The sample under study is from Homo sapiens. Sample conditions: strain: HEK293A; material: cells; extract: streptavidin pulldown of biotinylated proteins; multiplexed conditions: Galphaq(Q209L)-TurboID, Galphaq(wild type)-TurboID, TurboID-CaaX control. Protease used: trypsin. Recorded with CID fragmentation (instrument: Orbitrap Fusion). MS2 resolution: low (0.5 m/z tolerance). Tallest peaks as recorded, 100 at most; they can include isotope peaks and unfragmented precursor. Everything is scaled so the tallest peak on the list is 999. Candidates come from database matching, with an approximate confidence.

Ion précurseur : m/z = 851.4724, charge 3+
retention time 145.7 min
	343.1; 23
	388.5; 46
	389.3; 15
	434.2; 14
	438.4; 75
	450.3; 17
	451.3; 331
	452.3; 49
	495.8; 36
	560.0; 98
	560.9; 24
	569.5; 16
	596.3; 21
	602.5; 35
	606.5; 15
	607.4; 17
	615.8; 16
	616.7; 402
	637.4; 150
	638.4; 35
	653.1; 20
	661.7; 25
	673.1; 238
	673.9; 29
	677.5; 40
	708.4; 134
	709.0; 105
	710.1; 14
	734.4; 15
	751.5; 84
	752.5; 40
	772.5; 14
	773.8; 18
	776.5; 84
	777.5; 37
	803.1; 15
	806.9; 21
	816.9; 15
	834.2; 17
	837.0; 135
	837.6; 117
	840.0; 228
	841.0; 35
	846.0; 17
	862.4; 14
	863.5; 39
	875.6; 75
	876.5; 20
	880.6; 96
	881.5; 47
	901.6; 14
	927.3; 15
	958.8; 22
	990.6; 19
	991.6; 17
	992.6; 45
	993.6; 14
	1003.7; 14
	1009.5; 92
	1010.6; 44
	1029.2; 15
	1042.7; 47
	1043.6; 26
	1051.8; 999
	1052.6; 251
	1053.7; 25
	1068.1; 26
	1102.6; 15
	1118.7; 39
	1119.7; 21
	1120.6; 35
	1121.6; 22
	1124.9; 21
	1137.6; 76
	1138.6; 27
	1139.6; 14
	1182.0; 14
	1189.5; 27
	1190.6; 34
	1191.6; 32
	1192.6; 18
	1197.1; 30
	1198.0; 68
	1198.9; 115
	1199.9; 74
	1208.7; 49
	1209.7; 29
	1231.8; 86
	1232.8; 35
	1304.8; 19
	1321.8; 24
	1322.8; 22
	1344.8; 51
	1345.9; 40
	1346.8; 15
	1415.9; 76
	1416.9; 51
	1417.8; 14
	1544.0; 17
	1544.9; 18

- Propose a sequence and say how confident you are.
  [+304.2071]-EATAVVDQILAQEENWK[+304.2071] - high, 99%

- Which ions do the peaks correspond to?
  451.3 → y(1) +K[+304.2071]
637.4 → y(2) +W
751.5 → y(3) +N
880.6 → y(4) +E
1009.5 → y(5) +E
1137.6 → y(6) +Q
1208.7 → y(7) +A
1321.8 → y(8) +L
677.5 → b(4)
776.5 → b(5) +V
875.6 → b(6) +V
1118.7 → b(8) +DQ
560.0 → b(8)^2+
1231.8 → b(9) +I
616.7 → b(9)^2+
1344.8 → b(10) +L
673.1 → b(10)^2+
1415.9 → b(11) +A
708.4 → b(11)^2+
1544.0 → b(12) +Q
837.0 → b(13)^2+ +E
1051.8 → b(16)^2+ +ENW
863.5 → y(4)-NH3
992.6 → y(5)-NH3
1120.6 → y(6)-NH3
1190.6 → y(7)-H2O
1042.7 → b(16)-H2O^2+
452.3 → y(1) 13C
638.4 → y(2) 13C
752.5 → y(3) 13C
777.5 → b(5) 13C
876.5 → b(6) 13C
881.5 → y(4) 13C
993.6 → y(5)-NH3 13C
1010.6 → y(5) 13C
1121.6 → y(6)-NH3 13C
1138.6 → y(6) 13C
1209.7 → y(7) 13C
1232.8 → b(9) 13C
1322.8 → y(8) 13C
1345.9 → b(10) 13C
1416.9 → b(11) 13C

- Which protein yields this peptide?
  StAR-related lipid transfer protein 3 (STARD3, Q14849), residues 244 to 260.

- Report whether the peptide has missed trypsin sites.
  Zero.

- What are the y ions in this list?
  y1, y2, y3, y4, y5, y6, y7 and y8.

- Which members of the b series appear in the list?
  b4, b5, b6, b8, b9, b10, b11, b12, b13 and b16.